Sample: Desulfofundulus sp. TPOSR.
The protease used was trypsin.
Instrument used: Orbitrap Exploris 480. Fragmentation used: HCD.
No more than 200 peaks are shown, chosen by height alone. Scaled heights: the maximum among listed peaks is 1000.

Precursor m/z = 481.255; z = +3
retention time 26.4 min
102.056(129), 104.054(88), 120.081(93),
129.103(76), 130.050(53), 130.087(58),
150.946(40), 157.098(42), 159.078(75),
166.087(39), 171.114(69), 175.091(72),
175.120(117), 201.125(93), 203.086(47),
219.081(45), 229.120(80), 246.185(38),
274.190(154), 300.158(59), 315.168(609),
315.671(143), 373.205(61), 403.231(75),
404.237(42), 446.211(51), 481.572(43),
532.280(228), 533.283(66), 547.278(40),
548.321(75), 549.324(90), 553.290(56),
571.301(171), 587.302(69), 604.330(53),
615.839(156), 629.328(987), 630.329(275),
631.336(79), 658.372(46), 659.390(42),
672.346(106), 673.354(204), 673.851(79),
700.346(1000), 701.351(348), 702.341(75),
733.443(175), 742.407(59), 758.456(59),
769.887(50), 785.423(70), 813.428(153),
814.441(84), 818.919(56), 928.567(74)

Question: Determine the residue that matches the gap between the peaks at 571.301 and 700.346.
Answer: The residue matching the gap of 129.045 is glutamate (E), residue mass 129.043.

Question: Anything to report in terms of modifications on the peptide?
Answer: Negative.

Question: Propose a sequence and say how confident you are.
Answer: ERWVEIPEEVR [0.99]

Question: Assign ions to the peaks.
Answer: a(1) (102.06) | y(1) (175.12) | VE-CO internal (201.13) | VE internal (229.12) | y(2) (274.19) | y(5)^2 (315.17) | y(5)^2 13C (315.67) | y(3) (403.23) | y(3) 13C (404.24) | y(4) (532.28) | y(4) 13C (533.28) | b(4)-H2O (553.29) | b(4) (571.30) | y(5) (629.33) | y(5) 13C (630.33) | y(5) 13C2 (631.34) | a(5) (672.35) | b(5) (700.35) | b(5) 13C (701.35) | y(6) (742.41) | b(6) (813.43)

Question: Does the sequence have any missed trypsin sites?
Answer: 1 (after R2).

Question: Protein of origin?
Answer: Tryptophan synthase beta chain (trpB, A0A1M6HEH4, Desulfofundulus thermosubterraneus), residues 61 to 71.

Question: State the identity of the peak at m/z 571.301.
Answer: The peak at m/z 571.301 comes from b(4), that is, the first 4 residues (ERWV), charge 1+.